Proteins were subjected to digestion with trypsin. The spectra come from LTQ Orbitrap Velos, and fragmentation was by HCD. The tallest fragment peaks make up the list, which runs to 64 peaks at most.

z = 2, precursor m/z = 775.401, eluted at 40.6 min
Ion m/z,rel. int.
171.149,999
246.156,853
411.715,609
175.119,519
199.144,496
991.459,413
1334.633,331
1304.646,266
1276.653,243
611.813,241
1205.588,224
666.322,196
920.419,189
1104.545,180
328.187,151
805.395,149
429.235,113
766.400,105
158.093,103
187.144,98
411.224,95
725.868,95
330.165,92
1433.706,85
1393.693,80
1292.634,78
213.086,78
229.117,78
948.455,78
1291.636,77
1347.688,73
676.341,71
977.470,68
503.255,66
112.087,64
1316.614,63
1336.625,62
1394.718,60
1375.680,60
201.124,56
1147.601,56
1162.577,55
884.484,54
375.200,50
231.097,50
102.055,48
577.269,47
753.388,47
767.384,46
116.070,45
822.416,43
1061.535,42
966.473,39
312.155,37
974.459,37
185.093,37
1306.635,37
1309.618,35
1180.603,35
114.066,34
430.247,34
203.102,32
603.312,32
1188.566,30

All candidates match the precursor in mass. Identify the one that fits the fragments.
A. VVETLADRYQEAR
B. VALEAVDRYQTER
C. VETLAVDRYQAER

A, which is VVETLADRYQEAR. A count of matched b and y ions gives 15 for A, 3 for B and 11 for C.

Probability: 0.99
Marked peaks:
171.149,a2
246.156,y2
411.715,y6^2
175.119,y1
199.144,b2
991.459,y8-17
1334.633,y11-17
1304.646,b11
1276.653,a11
611.813,y10^2
1205.588,y10-17
666.322,y5
920.419,y7-17
1104.545,y9-17
328.187,b3
805.395,y6-17
429.235,b4
766.400,parent-18^2
158.093,y1-17
411.224,b4-18
725.868,y12^2
330.165,internal VET
1433.706,y12-17
213.086,internal ET-18
229.117,internal VE
1347.688,a12
503.255,y4
112.087,Imm-R-17
1375.680,b12
201.124,internal VE-28
884.484,b8
375.200,y3
231.097,internal ET
102.055,Imm-E
577.269,internal RYQE
822.416,y6
312.155,internal VET-18
203.102,internal ET-28